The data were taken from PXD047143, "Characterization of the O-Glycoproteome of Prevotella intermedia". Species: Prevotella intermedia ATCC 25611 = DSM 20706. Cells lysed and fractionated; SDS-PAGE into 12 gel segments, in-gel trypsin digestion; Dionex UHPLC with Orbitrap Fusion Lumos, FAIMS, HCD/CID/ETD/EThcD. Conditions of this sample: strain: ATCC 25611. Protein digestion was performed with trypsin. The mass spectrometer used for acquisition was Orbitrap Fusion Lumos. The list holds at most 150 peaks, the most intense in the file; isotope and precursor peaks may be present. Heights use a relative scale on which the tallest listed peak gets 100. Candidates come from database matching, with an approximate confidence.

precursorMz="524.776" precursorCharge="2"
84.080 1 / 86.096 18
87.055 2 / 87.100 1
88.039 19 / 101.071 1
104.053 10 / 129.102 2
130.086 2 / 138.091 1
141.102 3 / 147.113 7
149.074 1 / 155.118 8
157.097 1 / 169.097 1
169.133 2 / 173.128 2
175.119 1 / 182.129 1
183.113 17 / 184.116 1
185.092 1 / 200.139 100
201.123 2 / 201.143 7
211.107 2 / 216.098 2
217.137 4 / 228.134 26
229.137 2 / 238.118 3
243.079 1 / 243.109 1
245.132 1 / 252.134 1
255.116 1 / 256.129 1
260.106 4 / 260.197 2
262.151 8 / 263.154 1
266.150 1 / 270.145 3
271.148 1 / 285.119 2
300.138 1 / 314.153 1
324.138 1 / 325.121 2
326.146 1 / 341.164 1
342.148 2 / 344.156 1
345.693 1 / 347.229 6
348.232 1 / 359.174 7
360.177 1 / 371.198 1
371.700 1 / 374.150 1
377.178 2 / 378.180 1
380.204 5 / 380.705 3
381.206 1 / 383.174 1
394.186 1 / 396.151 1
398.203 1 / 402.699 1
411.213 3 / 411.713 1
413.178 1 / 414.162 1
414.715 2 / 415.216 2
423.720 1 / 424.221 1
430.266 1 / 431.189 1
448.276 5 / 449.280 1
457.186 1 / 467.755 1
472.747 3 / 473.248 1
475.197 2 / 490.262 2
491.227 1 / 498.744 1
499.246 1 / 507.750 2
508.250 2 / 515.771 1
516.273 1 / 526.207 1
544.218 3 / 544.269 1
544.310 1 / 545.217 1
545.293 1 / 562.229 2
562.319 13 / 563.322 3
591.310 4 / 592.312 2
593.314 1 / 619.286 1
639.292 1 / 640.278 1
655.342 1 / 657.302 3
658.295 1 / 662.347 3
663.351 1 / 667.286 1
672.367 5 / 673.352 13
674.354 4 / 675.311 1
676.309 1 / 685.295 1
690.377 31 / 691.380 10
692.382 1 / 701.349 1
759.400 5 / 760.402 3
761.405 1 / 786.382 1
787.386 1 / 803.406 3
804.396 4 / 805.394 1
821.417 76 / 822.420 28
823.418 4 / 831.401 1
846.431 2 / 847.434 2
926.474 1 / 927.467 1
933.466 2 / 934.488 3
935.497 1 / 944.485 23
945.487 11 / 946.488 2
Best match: NLMQNTSIK
Assignment confidence: 0.99
Molecular formula: C43H77N13O15S | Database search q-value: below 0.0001 | Source protein: Multifunctional fusion protein (secD, A0AAD1BFM7) | Species: Prevotella intermedia | Order not fixed by the main ion series: none
Labelled peaks: 200.139: a2 | 821.417: y7 | 690.377: y6 | 822.420: y7 isotope | 228.134: b2 | 86.096: immonium L/I | 183.113: internal-SI-18 | 562.319: y5 | 673.352: y6-17 | 104.053: immonium M | 691.380: y6 isotope | 359.174: b3 | 201.143: a2 isotope | 147.113: y1 | 347.229: y3 | 448.276: y4 | 672.367: y6-18 | 823.418: y7 2nd isotope | 217.137: internal-LM-28 | 674.354: y6-17 isotope | 804.396: y7-17 | 260.106: internal-MQ | 563.322: y5 isotope | 411.213: y7^2+ | 803.406: y7-18 | 260.197: y2 | 130.086: y1-17 | 229.137: b2 isotope | 173.128: internal-SI-28 | 87.055: a1 | 129.102: y1-18 | 342.148: b3-17 | 211.107: b2-17 | 475.197: internal-MQNT | 201.123: internal-SI | 216.098: internal-NT | 374.150: internal-MQN | 545.293: y5-17 | 184.116: internal-SI-18 isotope | 360.177: b3 isotope | 243.109: internal-QN | 344.156: internal-QNT | 245.132: internal-LM | 101.071: immonium Q | 449.280: y4 isotope | 805.394: y7-17 isotope | 87.100: immonium L/I isotope | 431.189: internal-QNTS | 348.232: y3 isotope | 692.382: y6 2nd isotope | 467.755: y8^2+ | 341.164: b3-18 | 515.771: prec-18^2+ | 402.699: y7-17^2+ | 516.273: prec-18^2+ isotope | 430.266: y4-18 | 411.713: y7^2+ isotope | 544.310: y5-18 | 345.693: y6^2+ | 685.295: b6-17 | 326.146: internal-QNT-18 | 84.080: immonium K-17